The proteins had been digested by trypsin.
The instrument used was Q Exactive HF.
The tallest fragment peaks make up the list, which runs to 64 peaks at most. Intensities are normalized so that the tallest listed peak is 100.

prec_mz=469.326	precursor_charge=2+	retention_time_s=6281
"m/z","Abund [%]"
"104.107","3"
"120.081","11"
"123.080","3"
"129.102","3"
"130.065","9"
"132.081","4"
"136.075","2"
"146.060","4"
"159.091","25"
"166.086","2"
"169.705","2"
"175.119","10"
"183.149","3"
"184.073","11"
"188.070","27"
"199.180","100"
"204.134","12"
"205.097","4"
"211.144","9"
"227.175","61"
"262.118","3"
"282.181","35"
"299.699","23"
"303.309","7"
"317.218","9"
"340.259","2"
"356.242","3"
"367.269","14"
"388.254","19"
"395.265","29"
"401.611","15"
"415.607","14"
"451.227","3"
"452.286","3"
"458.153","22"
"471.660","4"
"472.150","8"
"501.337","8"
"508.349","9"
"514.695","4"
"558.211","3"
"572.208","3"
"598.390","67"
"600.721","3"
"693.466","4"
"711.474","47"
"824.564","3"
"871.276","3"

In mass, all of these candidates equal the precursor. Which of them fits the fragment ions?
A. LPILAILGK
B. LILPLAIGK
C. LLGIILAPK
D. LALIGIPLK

Candidate B: LILPLAIGK. The number of matched b and y ions is 6 for A, 11 for B, 4 for C and 1 for D.

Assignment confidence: 99%
Peak identities: y1-H2O 129.102; LP-CO internal 183.149; a2 199.180; y2 204.134; LP internal 211.144; b2 227.175; PLA internal 282.181; y6²⁺ 299.699; y3 317.218; b3 340.259; y7²⁺ 356.242; y4 388.254; LPLA internal 395.265; PLAIG internal 452.286; y5 501.337; y6 598.390; y7 711.474; y8 824.564